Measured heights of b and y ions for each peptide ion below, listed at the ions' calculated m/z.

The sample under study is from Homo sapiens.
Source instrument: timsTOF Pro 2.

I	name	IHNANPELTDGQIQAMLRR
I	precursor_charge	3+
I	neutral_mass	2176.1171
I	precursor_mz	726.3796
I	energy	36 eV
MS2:
365.193 = 60 b3, 436.230 = 41 b4, 536.806 = 63 y9++, 550.273 = 47 b5, 594.319 = 49 y10++
814.433 = 58 y14++, 871.454 = 53 y15++, 887.524 = 31 y7, 889.453 = 36 b8, 906.973 = 33 y16++
963.994 = 100 y17++, 1032.524 = 39 y18++

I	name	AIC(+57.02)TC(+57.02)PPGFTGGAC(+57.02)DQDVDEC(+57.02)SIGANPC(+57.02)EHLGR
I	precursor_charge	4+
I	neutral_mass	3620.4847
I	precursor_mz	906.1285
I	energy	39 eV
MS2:
606.237 = 100 b5, 611.326 = 17 y5, 612.301 = 51 y11++, 800.343 = 31 b7, 857.364 = 29 b8
868.409 = 33 y7, 907.401 = 21 y16++, 964.915 = 45 y17++, 1004.433 = 30 b9, 1086.458 = 17 y19++
1110.511 = 31 y10

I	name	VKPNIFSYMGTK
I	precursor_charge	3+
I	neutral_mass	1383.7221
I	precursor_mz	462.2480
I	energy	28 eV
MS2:
436.222 = 100 y4, 552.350 = 38 b5, 599.286 = 77 y5, 686.318 = 67 y6, 833.386 = 45 y7
949.514 = 64 b8

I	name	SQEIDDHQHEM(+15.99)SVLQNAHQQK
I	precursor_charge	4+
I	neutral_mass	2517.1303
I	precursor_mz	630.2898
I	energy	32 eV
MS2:
275.171 = 70 y2, 345.140 = 71 b3, 403.230 = 53 y3, 540.289 = 37 y4, 545.731 = 83 b9++
576.810 = 100 y10++, 611.326 = 38 y5, 650.327 = 74 y11++, 725.369 = 50 y6, 847.407 = 54 y14++
853.427 = 61 y7, 953.396 = 39 b8, 966.512 = 72 y8, 1030.964 = 80 y17++

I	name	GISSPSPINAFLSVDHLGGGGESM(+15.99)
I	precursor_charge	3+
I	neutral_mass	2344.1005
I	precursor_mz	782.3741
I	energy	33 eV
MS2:
258.145 = 87 b3, 496.171 = 66 y5, 529.262 = 65 b6, 803.862 = 23 y16++, 811.912 = 40 b16++
853.441 = 27 b9, 908.930 = 100 y18++, 924.479 = 65 b10, 925.476 = 55 b19++, 952.446 = 28 y19++
1000.973 = 24 y20++, 1047.019 = 44 b22++, 1088.005 = 90 y22++, 1090.535 = 52 b23++, 1161.484 = 35 y12
1184.631 = 26 b12

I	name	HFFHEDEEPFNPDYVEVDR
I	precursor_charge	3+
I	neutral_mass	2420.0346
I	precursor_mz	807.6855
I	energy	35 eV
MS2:
389.214 = 32 y3, 407.169 = 56 b6++, 432.203 = 16 b3, 471.691 = 50 b7++, 496.738 = 43 y8++
518.257 = 30 y4, 536.212 = 100 b8++, 553.759 = 31 y9++, 569.262 = 14 b4, 584.738 = 60 b9++
617.325 = 38 y5, 658.273 = 43 b10++, 675.820 = 34 y11++, 698.305 = 21 b5, 715.294 = 46 b11++
740.341 = 25 y12++, 763.820 = 45 b12++, 780.389 = 20 y6, 813.331 = 27 b6, 821.334 = 18 b13++
895.416 = 21 y7, 902.866 = 26 b14++, 926.897 = 23 y15++, 942.374 = 24 b7, 952.400 = 22 b15++
992.468 = 40 y8, 1071.417 = 32 b8, 1106.511 = 23 y9, 1315.538 = 20 b10

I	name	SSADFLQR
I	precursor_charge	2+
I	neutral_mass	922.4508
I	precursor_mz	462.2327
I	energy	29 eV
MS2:
246.108 = 17 b3, 303.178 = 29 y2, 361.135 = 16 b4, 416.262 = 32 y3, 563.330 = 54 y4
678.357 = 73 y5, 749.394 = 100 y6, 836.426 = 11 y7

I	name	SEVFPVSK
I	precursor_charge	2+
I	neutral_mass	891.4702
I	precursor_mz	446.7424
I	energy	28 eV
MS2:
217.082 = 12 b2, 234.145 = 52 y2, 316.150 = 35 b3, 333.213 = 31 y3, 430.266 = 100 y4
560.271 = 56 b5, 577.334 = 34 y5, 659.340 = 3 b6, 676.403 = 56 y6

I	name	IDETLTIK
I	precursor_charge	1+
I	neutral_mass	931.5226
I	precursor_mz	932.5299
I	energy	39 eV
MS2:
361.245 = 100 y3, 459.209 = 64 b4, 572.293 = 89 b5, 575.376 = 66 y5, 704.419 = 40 y6
786.424 = 69 b7

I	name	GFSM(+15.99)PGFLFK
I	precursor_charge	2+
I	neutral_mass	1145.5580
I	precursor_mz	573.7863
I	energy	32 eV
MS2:
292.129 = 88 b3, 407.265 = 65 y3, 439.165 = 67 b4, 593.239 = 100 b6, 611.355 = 49 y5
708.408 = 76 y6, 855.443 = 57 y7, 942.475 = 91 y8

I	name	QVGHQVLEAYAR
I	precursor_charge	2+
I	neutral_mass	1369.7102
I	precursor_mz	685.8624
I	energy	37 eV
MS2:
409.219 = 86 y3, 422.215 = 86 b4, 480.257 = 89 y4, 609.299 = 46 y5, 722.383 = 80 y6
821.452 = 32 y7, 891.468 = 82 b8, 949.510 = 76 y8, 1143.591 = 100 y10

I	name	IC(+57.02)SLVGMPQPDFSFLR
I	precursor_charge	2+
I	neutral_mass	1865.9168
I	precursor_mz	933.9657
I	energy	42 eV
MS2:
274.122 = 31 b2, 361.154 = 52 b3, 522.303 = 56 y4, 573.307 = 63 b5, 669.372 = 100 y5
761.368 = 41 b7, 881.452 = 70 y7, 1106.563 = 58 y9, 1294.625 = 34 y11

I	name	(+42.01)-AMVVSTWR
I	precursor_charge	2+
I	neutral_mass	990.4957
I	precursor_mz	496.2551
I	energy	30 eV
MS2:
245.095 = 22 b2, 344.164 = 31 b3, 549.278 = 100 y4, 631.312 = 15 b6, 648.346 = 92 y5
747.415 = 13 y6, 878.455 = 37 y7